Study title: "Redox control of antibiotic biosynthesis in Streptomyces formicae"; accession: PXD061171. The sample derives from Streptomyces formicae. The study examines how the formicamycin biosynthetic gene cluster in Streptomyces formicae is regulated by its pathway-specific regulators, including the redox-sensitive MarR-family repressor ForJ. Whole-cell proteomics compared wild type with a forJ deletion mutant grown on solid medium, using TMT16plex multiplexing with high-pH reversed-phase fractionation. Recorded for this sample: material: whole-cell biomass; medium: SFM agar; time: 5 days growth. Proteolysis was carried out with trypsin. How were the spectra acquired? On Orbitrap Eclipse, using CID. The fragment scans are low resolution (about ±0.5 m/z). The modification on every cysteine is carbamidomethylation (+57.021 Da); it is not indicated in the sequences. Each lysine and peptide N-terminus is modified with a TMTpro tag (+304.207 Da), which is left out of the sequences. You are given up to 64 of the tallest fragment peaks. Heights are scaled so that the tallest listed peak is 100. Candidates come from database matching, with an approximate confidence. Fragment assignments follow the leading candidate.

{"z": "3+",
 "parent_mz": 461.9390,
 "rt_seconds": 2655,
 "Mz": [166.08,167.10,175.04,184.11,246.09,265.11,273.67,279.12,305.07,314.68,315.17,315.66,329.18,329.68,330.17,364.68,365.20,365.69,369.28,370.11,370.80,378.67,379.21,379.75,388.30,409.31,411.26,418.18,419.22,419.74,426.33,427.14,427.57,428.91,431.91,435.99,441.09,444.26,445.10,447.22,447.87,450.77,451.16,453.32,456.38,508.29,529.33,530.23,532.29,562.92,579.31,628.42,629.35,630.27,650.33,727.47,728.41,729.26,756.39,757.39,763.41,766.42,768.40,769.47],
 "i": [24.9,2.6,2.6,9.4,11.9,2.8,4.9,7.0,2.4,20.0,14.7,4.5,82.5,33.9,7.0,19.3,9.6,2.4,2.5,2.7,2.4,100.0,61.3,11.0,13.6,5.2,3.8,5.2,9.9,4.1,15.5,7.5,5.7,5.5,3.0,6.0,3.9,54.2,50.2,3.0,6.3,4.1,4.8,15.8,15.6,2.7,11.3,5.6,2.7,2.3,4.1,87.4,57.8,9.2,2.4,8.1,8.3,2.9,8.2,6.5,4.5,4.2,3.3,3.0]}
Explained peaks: 175.04 is y1 +R | 166.08 is y3^2+ +GV | 628.42 is y6 +PLS | 314.68 is y6^2+ | 727.47 is y7 +V | 364.68 is y7^2+ | 529.33 is b2 +SH | 329.18 is b3^2+ +Q | 756.39 is b4 +V | 378.67 is b4^2+ | 728.41 is a4
Match: SHQVPLSGVR [very high]
Formula: C54[13C]7H103N17[15N]2O17
Share of listed intensity explained: 41%
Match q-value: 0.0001
From protein: Probable phosphoketolase (KY5_7543c, A0A291QLH4)
Species: Streptomyces formicae
Residues whose order the peaks leave open: S1-H2, P5-S7, G8-V9